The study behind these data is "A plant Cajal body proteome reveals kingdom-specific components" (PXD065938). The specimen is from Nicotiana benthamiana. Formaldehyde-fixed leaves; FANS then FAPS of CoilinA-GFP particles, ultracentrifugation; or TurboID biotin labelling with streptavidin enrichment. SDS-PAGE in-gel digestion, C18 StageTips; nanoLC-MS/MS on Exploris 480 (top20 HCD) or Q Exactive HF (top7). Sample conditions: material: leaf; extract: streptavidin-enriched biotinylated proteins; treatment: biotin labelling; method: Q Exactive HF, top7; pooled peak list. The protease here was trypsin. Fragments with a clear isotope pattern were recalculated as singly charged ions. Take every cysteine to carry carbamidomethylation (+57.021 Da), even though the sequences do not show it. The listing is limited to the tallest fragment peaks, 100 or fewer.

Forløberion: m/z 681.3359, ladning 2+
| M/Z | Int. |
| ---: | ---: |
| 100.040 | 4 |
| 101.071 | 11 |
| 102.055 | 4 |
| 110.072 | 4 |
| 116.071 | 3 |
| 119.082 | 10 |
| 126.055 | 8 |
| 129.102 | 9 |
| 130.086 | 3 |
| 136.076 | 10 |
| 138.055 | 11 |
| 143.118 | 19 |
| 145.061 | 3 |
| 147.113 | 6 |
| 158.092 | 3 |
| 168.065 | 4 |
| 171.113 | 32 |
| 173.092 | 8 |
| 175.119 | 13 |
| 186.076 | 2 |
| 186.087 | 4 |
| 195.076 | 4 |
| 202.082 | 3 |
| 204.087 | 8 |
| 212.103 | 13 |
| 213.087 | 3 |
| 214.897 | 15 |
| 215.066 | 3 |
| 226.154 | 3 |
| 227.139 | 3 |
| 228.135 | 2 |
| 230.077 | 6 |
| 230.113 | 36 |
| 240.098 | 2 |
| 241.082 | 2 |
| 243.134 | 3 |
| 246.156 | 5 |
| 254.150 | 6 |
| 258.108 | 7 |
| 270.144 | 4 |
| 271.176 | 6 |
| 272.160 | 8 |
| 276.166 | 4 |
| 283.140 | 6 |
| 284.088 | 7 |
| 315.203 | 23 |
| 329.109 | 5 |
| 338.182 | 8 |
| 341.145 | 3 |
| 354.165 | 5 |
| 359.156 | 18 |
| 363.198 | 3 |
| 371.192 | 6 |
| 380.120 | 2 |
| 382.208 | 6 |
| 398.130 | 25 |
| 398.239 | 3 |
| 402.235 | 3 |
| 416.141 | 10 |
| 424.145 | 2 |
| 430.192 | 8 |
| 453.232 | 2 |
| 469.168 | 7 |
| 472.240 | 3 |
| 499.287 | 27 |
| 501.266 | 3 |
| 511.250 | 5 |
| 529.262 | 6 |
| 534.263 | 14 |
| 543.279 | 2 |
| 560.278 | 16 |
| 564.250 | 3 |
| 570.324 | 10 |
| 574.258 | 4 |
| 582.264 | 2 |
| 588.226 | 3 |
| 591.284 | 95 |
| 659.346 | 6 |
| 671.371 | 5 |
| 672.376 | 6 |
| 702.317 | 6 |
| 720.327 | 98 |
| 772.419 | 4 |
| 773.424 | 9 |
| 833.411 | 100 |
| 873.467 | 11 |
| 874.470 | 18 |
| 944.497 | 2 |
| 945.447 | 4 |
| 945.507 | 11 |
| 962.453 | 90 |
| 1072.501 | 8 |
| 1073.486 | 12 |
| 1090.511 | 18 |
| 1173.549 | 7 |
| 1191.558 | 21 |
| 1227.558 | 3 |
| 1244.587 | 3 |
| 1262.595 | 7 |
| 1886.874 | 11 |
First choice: VATQELEGGNSTR
ID confidence: high
Chemical formula: C54H92N18O23; Intensity explained: 64%; Cleavages seen: 11 of 12; Observed mass: 1360.657 Da; Order not fixed by the main ion series: G9-N10
Identified fragments: 101.071 -> Q immonium, 102.055 -> E immonium, 143.118 -> a2, 158.092 -> y1-NH3, 171.113 -> b2, 173.092 -> int. AT, 175.119 -> y1, 202.082 -> int. NS, 212.103 -> int. TQ-H2O, 230.113 -> int. TQ, 240.098 -> int. QE-H2O, 243.134 -> int. EL, 254.150 -> b3-H2O, 258.108 -> int. QE, 272.160 -> b3, 276.166 -> y2, 341.145 -> int. TQE-H2O, 359.156 -> int. TQE, 363.198 -> y3, 371.192 -> int. QEL, 382.208 -> b4-H2O, 430.192 -> int. ATQE, 472.240 -> int. TQEL, 501.266 -> a5, 511.250 -> b5-H2O, 529.262 -> b5, 534.263 -> y5, 574.258 -> y6-NH3, 591.284 -> y6, 702.317 -> y7-H2O, 720.327 -> y7, 833.411 -> y8, 962.453 -> y9, 1072.501 -> y10-H2O, 1073.486 -> y10-NH3, 1090.511 -> y10, 1173.549 -> y11-H2O, 1191.558 -> y11, 1244.587 -> y12-H2O, 1262.595 -> y12